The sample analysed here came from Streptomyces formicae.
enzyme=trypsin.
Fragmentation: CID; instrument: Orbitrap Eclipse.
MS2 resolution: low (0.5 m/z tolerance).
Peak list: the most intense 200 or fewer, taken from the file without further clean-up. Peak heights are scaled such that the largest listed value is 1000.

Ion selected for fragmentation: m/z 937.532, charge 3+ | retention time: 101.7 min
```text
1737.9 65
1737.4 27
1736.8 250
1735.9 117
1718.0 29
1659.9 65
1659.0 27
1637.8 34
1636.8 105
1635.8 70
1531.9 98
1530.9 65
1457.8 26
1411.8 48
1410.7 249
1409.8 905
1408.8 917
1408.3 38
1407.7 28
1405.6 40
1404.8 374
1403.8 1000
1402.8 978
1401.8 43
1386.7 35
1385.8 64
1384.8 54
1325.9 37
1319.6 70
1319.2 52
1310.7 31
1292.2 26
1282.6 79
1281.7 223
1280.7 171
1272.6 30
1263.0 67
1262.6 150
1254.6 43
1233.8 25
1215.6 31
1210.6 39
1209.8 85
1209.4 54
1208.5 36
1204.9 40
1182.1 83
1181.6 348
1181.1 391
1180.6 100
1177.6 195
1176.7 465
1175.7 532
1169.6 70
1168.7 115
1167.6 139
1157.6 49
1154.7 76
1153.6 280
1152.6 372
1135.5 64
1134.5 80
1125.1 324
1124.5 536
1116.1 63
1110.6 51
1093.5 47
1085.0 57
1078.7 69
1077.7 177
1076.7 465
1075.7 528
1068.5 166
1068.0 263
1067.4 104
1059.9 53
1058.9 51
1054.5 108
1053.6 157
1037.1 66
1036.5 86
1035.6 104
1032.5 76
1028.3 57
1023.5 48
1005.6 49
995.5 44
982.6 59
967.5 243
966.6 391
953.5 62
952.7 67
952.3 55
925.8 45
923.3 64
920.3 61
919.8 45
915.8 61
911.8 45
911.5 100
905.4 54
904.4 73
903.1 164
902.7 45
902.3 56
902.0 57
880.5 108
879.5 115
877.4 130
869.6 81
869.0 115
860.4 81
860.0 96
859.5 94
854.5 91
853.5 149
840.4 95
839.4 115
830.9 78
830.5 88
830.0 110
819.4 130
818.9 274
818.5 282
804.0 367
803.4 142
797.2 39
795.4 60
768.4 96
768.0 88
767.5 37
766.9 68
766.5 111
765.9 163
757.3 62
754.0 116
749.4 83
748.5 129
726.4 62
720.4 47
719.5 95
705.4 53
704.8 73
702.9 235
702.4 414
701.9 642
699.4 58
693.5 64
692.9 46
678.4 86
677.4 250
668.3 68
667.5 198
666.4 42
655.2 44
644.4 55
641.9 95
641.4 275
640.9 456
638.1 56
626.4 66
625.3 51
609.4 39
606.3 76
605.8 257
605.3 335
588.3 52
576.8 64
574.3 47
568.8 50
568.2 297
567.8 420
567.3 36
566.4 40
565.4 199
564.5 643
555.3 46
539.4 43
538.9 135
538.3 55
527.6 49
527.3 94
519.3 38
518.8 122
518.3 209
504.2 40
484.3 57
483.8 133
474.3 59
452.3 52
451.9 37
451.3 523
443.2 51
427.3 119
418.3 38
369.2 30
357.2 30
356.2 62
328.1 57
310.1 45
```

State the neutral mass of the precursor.
That works out to 2809.574 Da: (m/z − 1.00728) × 3.

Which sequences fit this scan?
(tmtpro)-AQYWLSVGAQPTEPVMAILK(tmtpro)
Confidence in the match: 0.99
Lower-ranked matches: none found

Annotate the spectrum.
451.3 y1
564.5 y2
677.4 y3
748.5 y4
1075.7 y7
1402.8 y10
701.9 y10²⁺
1530.9 y11
765.9 y11²⁺
1659.0 y13
830.0 y13²⁺
504.2 b2
667.5 b3
853.5 b4
1053.6 b6
1152.6 b7
605.3 b8²⁺
1280.7 b9
640.9 b9²⁺
1408.8 b10
804.0 b12²⁺
1735.9 b13
1124.5 b18²⁺
1181.1 b19²⁺
1035.6 b6-H2O
1262.6 b9-H2O
859.5 b13-H2O²⁺
879.5 y5 or y14²⁺
966.6 b5 or b15²⁺
565.4 y2 isotope
668.3 b3 isotope
678.4 y3 isotope
854.5 b4 isotope
1054.5 b6 isotope
1153.6 b7 isotope
1403.8 y10 isotope
1409.8 b10 isotope

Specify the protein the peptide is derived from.
Small ribosomal subunit protein bS16 (rpsP, A0A291QH74), residues 56 to 75.

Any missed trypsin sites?
None.